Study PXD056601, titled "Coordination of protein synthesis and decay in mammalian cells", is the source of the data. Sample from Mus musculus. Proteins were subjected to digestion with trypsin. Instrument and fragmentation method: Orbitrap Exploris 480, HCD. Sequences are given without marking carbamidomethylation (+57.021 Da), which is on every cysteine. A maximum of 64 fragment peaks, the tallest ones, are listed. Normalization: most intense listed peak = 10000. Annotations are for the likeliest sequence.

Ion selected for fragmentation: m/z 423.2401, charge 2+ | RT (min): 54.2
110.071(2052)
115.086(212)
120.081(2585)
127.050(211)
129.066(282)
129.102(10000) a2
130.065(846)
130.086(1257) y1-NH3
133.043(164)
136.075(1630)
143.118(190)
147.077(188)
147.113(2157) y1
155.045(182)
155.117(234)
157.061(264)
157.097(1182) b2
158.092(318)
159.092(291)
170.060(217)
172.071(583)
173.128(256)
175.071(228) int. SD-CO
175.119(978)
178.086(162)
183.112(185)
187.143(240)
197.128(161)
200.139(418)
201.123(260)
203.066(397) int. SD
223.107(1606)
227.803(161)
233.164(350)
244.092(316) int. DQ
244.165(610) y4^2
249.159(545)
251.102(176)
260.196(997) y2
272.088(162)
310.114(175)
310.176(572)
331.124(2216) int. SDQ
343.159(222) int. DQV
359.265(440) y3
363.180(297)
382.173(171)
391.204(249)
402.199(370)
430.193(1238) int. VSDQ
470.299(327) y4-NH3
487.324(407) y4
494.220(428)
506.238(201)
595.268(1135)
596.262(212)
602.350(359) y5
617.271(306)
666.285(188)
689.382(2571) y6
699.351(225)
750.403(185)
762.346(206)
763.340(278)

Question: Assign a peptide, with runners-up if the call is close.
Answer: GVSDQVLK - 99%